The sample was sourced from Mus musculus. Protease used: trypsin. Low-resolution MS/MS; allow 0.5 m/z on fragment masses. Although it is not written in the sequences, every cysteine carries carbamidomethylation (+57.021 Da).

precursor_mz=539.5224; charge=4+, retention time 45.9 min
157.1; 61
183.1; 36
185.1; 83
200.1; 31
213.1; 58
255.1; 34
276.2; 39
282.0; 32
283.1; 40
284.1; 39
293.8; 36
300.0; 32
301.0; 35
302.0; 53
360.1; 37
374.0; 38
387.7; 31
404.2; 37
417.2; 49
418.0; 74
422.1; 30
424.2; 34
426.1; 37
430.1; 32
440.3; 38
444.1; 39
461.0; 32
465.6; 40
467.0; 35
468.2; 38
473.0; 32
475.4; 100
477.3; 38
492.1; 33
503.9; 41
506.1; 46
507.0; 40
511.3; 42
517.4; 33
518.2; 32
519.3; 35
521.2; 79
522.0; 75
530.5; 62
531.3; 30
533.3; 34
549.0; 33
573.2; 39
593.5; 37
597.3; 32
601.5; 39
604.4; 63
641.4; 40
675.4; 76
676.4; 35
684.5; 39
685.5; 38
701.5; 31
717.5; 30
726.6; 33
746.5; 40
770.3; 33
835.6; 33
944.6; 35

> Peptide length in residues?
It has 20 residues.

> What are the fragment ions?
185.1: a2 | 213.1: b2 | 276.2: y2 | 404.2: y3 | 475.4: y4 | 604.4: y5 | 641.4: y12^2 | 675.4: y6 | 676.4: y6 iso1 | 726.6: y14^2 | 746.5: y7 | 944.6: y9

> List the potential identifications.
{"DPFQESGLHLSPTAAEAKEK": "99%"}

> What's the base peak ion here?
What appears at m/z 475.4 is y4, namely the last 4 residues (AKEK), charge 1+.

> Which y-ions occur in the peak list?
y2, y3, y4, y5, y6, y7, y9, y12 and y14.